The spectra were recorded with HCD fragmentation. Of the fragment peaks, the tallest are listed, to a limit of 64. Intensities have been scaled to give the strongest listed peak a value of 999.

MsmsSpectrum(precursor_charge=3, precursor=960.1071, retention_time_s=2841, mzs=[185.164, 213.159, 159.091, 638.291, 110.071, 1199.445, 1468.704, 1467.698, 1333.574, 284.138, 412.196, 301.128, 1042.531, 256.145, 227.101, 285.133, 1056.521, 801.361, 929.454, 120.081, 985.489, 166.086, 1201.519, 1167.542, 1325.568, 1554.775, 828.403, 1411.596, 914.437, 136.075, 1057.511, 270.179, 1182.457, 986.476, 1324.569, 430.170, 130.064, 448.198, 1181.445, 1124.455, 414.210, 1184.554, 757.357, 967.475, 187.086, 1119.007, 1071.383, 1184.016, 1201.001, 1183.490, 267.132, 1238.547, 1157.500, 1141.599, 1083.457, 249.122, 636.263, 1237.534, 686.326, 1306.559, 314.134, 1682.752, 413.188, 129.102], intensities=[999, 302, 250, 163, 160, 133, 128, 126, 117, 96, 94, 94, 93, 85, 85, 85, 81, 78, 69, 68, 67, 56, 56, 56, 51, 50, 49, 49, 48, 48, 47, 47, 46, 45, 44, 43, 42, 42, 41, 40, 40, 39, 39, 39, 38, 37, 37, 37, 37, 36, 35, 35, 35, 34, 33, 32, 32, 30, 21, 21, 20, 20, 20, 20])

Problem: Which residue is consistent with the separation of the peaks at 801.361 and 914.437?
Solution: It works out to 113.076, which fits leucine or isoleucine (L/I) (residue mass 113.084).

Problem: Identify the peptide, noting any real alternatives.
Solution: IVGGWEC(cam)EQHSQPWQAALYHFSTF
ID confidence: 99%

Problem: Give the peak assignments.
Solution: imm H 110.071 | imm F 120.081 | imm Y 136.075 | imm W 159.091 | y1 166.086 | a2 185.164 | b2 213.159 | y2-H2O 249.122 | internal PW-CO 256.145 | y2 267.132 | b3 270.179 | internal PW 284.138 | internal HF 285.133 | internal YH 301.128 | internal QPW 412.196 | internal LYH 414.210 | internal GGWE 430.170 | internal YHF 448.198 | y5 638.291 | y6 801.361 | y7 914.437 | y8-H2O 967.475 | y9 1056.521 | y18++ 1119.007 | y10-NH3 1167.542 | y10 1184.554 | y22-H2O++ 1324.569 | y22++ 1333.574 | b12 1411.596 | y12 1467.698 | y12 isotope 1468.704

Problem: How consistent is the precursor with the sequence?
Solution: Since the calculated m/z is 960.1063, the error works out to +0.9 ppm.

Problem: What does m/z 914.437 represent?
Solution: m/z 914.437 is due to y7, that is, the last 7 residues (LYHFSTF), charge 1+.